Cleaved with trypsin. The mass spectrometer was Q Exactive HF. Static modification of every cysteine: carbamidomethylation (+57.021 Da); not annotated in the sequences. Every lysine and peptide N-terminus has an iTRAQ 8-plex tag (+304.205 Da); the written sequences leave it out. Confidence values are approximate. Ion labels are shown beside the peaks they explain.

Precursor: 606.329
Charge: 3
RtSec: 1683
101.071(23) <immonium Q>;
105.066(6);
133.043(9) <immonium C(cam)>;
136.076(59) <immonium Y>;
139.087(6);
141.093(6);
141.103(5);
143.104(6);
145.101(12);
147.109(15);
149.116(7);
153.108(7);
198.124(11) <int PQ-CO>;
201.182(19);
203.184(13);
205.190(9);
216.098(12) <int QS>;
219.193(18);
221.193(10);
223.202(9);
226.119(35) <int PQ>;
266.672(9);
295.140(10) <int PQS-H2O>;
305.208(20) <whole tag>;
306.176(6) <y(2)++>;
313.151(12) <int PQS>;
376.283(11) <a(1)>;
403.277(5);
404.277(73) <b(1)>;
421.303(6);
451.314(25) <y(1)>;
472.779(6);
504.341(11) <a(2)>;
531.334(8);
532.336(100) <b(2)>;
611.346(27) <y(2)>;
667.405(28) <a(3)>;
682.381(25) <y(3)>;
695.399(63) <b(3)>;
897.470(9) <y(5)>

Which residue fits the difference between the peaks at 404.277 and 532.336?
The difference is 128.059, which corresponds to glutamine (Q), residue mass 128.059.

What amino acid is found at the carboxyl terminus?
K, that is, lysine.

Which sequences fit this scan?
VQYPQSQACK
Estimated probability: 99%
Runners-up: none in contention

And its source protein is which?
Cytoplasmic dynein 1 heavy chain 1 (DYNC1H1, A0A452FYL3), residues 624 to 633; the same sequence is also encoded elsewhere (other genes: 1).

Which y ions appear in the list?
y1, y2, y3 and y5.

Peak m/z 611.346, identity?
m/z 611.346 is identified as y(2), representing the last 2 residues (CK), charge 1+.